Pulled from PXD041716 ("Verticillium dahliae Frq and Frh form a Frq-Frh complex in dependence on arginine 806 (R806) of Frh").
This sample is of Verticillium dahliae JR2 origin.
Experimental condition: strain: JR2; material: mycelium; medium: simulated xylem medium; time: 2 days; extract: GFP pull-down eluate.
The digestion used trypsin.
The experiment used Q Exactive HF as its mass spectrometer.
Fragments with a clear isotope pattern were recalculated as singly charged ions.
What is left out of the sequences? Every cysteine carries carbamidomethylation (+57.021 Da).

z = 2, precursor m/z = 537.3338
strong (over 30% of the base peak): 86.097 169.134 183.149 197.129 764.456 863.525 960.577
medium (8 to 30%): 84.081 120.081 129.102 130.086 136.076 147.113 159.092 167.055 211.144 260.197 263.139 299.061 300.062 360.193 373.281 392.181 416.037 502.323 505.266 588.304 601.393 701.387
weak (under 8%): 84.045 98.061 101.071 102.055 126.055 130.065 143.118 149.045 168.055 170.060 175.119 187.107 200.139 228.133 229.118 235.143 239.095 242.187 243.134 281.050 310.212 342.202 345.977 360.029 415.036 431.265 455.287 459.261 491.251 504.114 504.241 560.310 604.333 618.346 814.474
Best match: LPVYVELLK
P(correct): 0.99
Elemental formula: C53H88N10O13
Monoisotopic mass: 1072.6532 Da
Matched intensity: 82%
Bond coverage: 8 of 8
Peptide ends: one end was not made by the enzyme
Annotation: imm. E-18 at 84.045 | imm. K-17 at 84.081 | imm. L/I at 86.097 | imm. E at 102.055 | y1-18 at 129.102 | y1-17 at 130.086 | imm. Y at 136.076 | y1 at 147.113 | PV-28 internal at 169.134 | a2 at 183.149 | PV internal at 197.129 | b2 at 211.144 | VE internal at 229.118 | VY-28 internal at 235.143 | y2-18 at 242.187 | EL internal at 243.134 | y2 at 260.197 | VY internal at 263.139 | b3 at 310.212 | VEL internal at 342.202 | PVY internal at 360.193 | y3 at 373.281 | YVE internal at 392.181 | VELL internal at 455.287 | PVYV internal at 459.261 | VYVE internal at 491.251 | y4 at 502.323 | YVEL internal at 505.266 | PVYVE internal at 588.304 | y5 at 601.393 | b6 at 701.387 | y6 at 764.456 | b7 at 814.474 | y7 at 863.525 | y8 at 960.577